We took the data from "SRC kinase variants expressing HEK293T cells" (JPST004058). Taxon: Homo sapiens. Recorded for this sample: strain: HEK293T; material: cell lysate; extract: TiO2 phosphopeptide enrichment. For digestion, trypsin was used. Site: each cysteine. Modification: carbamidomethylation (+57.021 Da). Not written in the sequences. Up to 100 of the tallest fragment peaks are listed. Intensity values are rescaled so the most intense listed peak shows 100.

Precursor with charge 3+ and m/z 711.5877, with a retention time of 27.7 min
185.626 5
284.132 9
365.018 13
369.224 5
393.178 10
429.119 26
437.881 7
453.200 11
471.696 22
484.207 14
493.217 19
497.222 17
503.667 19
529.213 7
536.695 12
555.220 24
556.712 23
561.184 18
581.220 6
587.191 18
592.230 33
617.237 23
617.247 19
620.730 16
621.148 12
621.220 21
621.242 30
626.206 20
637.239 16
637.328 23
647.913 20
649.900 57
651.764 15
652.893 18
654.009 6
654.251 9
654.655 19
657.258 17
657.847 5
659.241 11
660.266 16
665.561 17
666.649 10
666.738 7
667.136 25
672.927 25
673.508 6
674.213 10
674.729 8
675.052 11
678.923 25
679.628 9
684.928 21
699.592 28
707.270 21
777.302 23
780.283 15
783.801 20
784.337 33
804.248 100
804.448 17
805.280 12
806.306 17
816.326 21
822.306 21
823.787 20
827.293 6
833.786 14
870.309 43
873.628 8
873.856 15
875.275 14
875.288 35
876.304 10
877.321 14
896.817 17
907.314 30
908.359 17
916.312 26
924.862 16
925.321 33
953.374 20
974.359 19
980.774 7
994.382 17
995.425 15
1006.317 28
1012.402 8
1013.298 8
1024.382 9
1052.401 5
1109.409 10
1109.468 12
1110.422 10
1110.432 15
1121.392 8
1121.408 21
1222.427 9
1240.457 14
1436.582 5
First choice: EGPGEEHFEDMAS(ph)DEDMK, confident
PTMs: phosphorylation on S13
Calculated mass: 2131.7388 Da
Precursor mass error: +1.2 ppm
Bonds covered: 8 of 17
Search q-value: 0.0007
Source protein: AT-rich interactive domain-containing protein 3A (ARID3A, Q99856)
Position in protein: 107-124
Species: Homo sapiens
Observed mass: 2131.741 Da
Order taken from the database: E1-P3, E5-E9, D14-E15, D16-K18
Peak annotations:
393.178: y3
503.667: y8++
555.220: b10-H2O++
561.184: y9++
581.220: b6-H2O
620.730: b11-H2O++
637.239: y5
678.923: precursor-H3PO4+++
777.302: y7-H3PO4
804.248: y6
823.787: y13-NH3++
875.288: y7
896.817: y14++
908.359: y8-H3PO4
916.312: y15-H2O++
924.862: y16-H3PO4++
925.321: y15++
953.374: y17-H3PO4++
994.382: b9-H2O
1006.317: y8
1012.402: b9
1109.409: b10-H2O
1110.422: b10-H2O iso1
1240.457: b11-H2O